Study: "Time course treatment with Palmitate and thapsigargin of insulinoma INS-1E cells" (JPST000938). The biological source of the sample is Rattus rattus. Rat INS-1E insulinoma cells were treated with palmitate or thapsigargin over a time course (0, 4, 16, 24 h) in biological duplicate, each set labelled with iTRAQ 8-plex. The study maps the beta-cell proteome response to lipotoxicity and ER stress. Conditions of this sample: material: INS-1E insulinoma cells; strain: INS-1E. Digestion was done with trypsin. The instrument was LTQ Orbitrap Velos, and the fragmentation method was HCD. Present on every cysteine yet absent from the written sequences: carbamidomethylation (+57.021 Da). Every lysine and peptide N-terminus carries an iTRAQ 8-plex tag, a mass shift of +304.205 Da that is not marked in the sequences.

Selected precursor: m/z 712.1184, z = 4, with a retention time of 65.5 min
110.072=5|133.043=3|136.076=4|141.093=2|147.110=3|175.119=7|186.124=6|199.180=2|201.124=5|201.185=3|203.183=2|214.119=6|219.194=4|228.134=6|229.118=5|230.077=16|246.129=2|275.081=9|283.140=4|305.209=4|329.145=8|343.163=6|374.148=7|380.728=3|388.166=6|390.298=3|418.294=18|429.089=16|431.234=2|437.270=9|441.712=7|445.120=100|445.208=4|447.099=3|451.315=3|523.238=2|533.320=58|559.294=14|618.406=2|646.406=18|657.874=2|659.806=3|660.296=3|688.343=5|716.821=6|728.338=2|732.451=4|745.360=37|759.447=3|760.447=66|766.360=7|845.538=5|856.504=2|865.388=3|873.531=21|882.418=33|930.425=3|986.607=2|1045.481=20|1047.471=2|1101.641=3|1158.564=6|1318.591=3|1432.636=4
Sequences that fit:
* LDINLLDNVVNCLYHGEGAQQR | 0.99
Chemical formula: C115[13C]7H197N36[15N]O39S; Mass error: -1.8 ppm; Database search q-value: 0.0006; Stretches of unproven order: N8-V9, G18-A19
Interpreted peaks:
110.072=5 = immonium H|133.043=3 = immonium C(cam)|136.076=4 = immonium Y|141.093=2 = none|147.110=3 = none|175.119=7 = y1|186.124=6 = internal-NV-CO|199.180=2 = none|201.124=5 = internal-DI-CO|201.185=3 = none|203.183=2 = none|214.119=6 = internal-NV|219.194=4 = none|228.134=6 = internal-IN|229.118=5 = internal-DI|230.077=16 = internal-DN|246.129=2 = none|275.081=9 = internal-NC|283.140=4 = none|305.209=4 = cleaved tag|329.145=8 = internal-DNV|343.163=6 = internal-DIN|374.148=7 = internal-VNC|380.728=3 = none|388.166=6 = internal-NCL|390.298=3 = a1|418.294=18 = b1|429.089=16 = none|431.234=2 = y3|437.270=9 = none|441.712=7 = y8^2+|445.120=100 = none|445.208=4 = none|447.099=3 = none|451.315=3 = none|523.238=2 = y9^2+|533.320=58 = b2|559.294=14 = y5|618.406=2 = a3|646.406=18 = b3|657.874=2 = none|659.806=3 = y11^2+|660.296=3 = none|688.343=5 = y6|716.821=6 = y12^2+|728.338=2 = y7-NH3|732.451=4 = a4|745.360=37 = y7|759.447=3 = none|760.447=66 = b4|766.360=7 = y13^2+|845.538=5 = a5|856.504=2 = b5-NH3|865.388=3 = y8-NH3|873.531=21 = b5|882.418=33 = y8|930.425=3 = y16^2+|986.607=2 = b6|1045.481=20 = y9|1047.471=2 = none|1101.641=3 = b7|1158.564=6 = y10|1318.591=3 = y11|1432.636=4 = y12